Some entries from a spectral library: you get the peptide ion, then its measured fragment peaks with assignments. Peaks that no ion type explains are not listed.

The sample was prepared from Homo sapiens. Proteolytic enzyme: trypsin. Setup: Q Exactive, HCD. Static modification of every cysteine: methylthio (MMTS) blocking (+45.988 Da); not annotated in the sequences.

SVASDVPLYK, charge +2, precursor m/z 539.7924
Peak: 86.097 / 9 = immonium L/I; Peak: 129.102 / 6 = y1-18; Peak: 136.076 / 5 = immonium Y; Peak: 147.113 / 7 = y1; Peak: 159.113 / 100 = a2;
Peak: 187.108 / 28 = b2; Peak: 256.092 / 4 = int. ASD-18; Peak: 274.104 / 4 = int. ASD; Peak: 310.176 / 13 = y2; Peak: 374.209 / 5 = int. PLY;
Peak: 520.313 / 29 = y4; Peak: 619.379 / 5 = y5; Peak: 892.473 / 4 = y8
Confidence: confident, 99%

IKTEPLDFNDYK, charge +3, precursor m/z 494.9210
Peak: 120.081 / 85 = immonium F; Peak: 129.102 / 100 = y1-18; Peak: 130.086 / 27 = y1-17; Peak: 136.076 / 53 = immonium Y; Peak: 147.113 / 66 = y1;
Peak: 203.101 / 8 = int. TE-28; Peak: 230.077 / 11 = int. ND; Peak: 231.097 / 8 = int. TE; Peak: 235.107 / 35 = int. DF-28; Peak: 242.186 / 8 = b2;
Peak: 263.103 / 9 = int. DF; Peak: 310.176 / 71 = y2; Peak: 326.170 / 25 = int. PLD; Peak: 377.144 / 22 = int. DFN; Peak: 456.247 / 9 = int. KTEP;
Peak: 472.276 / 10 = b4; Peak: 539.247 / 11 = y4; Peak: 686.308 / 28 = y5; Peak: 801.337 / 26 = y6
Confidence: confident, 99%

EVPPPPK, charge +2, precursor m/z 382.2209
Peak: 70.066 / 100 = immonium P; Peak: 72.081 / 27 = immonium V; Peak: 84.045 / 3 = immonium E-18; Peak: 84.081 / 16 = immonium K-17; Peak: 102.056 / 9 = a1;
Peak: 129.102 / 19 = y1-18; Peak: 130.086 / 7 = y1-17; Peak: 147.113 / 14 = y1; Peak: 167.118 / 7 = int. PP-28; Peak: 195.113 / 15 = int. PP;
Peak: 201.123 / 62 = a2; Peak: 219.639 / 8 = y4^2; Peak: 226.155 / 4 = y2-18; Peak: 229.118 / 3 = b2; Peak: 244.165 / 29 = y2;
Peak: 268.166 / 24 = y5^2; Peak: 323.208 / 3 = y3-18; Peak: 341.218 / 56 = y3; Peak: 438.271 / 42 = y4; Peak: 535.323 / 14 = y5
Confidence: confident, 99%